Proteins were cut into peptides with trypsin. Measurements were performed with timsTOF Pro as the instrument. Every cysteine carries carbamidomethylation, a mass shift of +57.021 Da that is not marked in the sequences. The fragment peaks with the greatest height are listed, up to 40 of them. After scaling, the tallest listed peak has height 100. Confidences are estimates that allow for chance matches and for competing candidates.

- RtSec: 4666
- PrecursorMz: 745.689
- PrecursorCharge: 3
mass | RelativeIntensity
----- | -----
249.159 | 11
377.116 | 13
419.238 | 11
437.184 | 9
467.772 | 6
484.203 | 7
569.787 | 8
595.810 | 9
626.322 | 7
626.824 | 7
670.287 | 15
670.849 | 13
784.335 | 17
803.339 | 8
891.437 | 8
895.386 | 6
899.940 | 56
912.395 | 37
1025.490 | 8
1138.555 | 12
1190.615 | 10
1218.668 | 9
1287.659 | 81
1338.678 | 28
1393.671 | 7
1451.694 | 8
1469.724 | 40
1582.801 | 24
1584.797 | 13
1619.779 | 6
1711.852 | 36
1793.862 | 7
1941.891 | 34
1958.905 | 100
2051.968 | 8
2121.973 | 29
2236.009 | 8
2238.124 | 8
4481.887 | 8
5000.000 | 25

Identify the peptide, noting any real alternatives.
LYCSELMSILLQNHDENR (firm)

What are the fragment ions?
1958.91 (y16) | 899.94 (y15^2) | 1469.72 (y12) | 912.40 (y7) | 1711.85 (y14) | 1941.89 (y16-17) | 2121.97 (y17) | 1338.68 (y11) | 1582.80 (y13) | 784.34 (y6) | 670.29 (y5) | 1138.56 (y9) | 249.16 (a2) | 437.18 (b3) | 1025.49 (y8) | 891.44 (y15-17^2) | 569.79 (y9^2) | 1451.69 (y12-18) | 626.82 (y10^2+i) | 626.32 (y10^2)

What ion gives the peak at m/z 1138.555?
The peak at m/z 1138.555 is the ion y9, which here means the last 9 residues (LLQNHDENR), charge 1+.